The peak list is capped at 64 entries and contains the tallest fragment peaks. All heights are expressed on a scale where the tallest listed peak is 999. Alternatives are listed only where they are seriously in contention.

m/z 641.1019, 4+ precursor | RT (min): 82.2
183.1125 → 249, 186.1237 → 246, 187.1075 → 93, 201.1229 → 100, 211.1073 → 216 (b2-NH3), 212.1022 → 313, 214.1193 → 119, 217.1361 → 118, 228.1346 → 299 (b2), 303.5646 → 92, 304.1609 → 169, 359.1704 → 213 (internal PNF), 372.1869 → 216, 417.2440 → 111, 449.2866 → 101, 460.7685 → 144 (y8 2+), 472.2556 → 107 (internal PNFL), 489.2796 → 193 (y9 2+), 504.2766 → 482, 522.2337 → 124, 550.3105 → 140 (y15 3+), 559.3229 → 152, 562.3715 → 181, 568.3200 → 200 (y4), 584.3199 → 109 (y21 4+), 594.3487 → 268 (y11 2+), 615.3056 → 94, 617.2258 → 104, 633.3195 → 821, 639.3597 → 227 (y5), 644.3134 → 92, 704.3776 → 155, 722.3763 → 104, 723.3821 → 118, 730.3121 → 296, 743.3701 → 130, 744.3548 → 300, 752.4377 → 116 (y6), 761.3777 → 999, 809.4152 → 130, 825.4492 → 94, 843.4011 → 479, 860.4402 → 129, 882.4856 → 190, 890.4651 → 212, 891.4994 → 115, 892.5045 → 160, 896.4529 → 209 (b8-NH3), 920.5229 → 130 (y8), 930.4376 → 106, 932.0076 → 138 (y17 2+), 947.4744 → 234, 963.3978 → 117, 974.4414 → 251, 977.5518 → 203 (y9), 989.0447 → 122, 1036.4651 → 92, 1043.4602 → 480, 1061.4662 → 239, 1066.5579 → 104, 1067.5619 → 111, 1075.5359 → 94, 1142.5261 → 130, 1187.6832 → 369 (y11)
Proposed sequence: LNPNFLVDFGKEPLGPALAHE[Methyl]LR
Probability correct: 0.30
Next best: another sequence or form [0.70]

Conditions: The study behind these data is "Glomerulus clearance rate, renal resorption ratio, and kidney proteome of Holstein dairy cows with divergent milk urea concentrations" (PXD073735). In terms of species, the sample is from Bos taurus. The sample: strain: German Holstein; material: kidney cortex and medulla; medium: total mixed ration, 15% crude protein. The enzyme used for digestion was trypsin. Spectra from Q Exactive HF.